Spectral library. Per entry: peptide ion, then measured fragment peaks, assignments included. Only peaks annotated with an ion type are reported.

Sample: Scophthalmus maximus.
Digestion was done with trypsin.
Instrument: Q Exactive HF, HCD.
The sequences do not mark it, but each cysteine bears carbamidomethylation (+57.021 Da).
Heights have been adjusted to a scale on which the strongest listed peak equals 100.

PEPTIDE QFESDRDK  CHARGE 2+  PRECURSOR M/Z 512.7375
m/z 504.227; int 100.0; id parent-NH3 2+
m/z 503.733; int 75.5; id parent-H2O 2+
m/z 129.102; int 28.5; id y1-H2O
m/z 749.345; int 28.0; id y6
m/z 620.300; int 24.3; id y5
m/z 439.688; int 12.8; id b7 2+
m/z 248.139; int 10.6; id a2
m/z 147.113; int 9.9; id y1
m/z 259.108; int 9.6; id b2-NH3
m/z 861.340; int 8.8; id b7-NH3
m/z 120.081; int 8.3; id immonium F
m/z 418.243; int 8.0; id y3
m/z 897.409; int 7.3; id y7 M+1
m/z 896.410; int 7.3; id y7
m/z 533.271; int 6.5; id y4
m/z 430.685; int 6.4; id b7-H2O 2+
m/z 130.086; int 5.0; id y1-NH3
m/z 448.711; int 4.8; id y7 2+
m/z 262.139; int 4.4; id y2
m/z 375.179; int 4.3; id y6 2+
m/z 244.131; int 4.3; id y2-H2O
m/z 492.207; int 4.2; id b4
m/z 366.176; int 4.1; id y6-H2O 2+
m/z 258.123; int 4.1; id b2-H2O
Certainty: 0.99

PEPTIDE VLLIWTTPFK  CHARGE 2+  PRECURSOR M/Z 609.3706
m/z 779.409; int 100.0; id y6
m/z 213.160; int 97.9; id b2
m/z 185.165; int 89.5; id a2
m/z 1005.578; int 70.2; id y8
m/z 892.493; int 56.5; id y7
m/z 391.234; int 46.5; id y3
m/z 326.244; int 39.5; id b3
m/z 199.180; int 31.6; id int LL-CO
m/z 593.330; int 22.6; id y5
m/z 492.284; int 15.2; id y4
m/z 227.175; int 14.1; id int LL
m/z 120.081; int 10.5; id immonium F
m/z 1118.659; int 10.2; id y9
m/z 159.092; int 8.7; id immonium W
m/z 147.112; int 7.8; id y1
m/z 129.103; int 5.2; id y1-H2O
m/z 761.398; int 4.7; id y6-H2O
m/z 245.129; int 4.3; id int PF
m/z 294.183; int 3.8; id y2
m/z 217.135; int 3.7; id int PF-CO
m/z 411.333; int 3.5; id a4
m/z 474.276; int 3.3; id y4-H2O
m/z 272.174; int 3.2; id int IW-CO
m/z 300.171; int 3.1; id int IW
m/z 439.325; int 3.1; id b4
m/z 130.086; int 2.7; id y1-NH3
m/z 340.262; int 2.7; id int LLI
m/z 446.747; int 2.4; id y7 2+
m/z 514.303; int 2.0; id int LIWT
m/z 575.318; int 1.9; id y5-H2O
m/z 373.226; int 1.9; id y3-H2O
m/z 413.252; int 1.8; id int LIW
Certainty: 0.99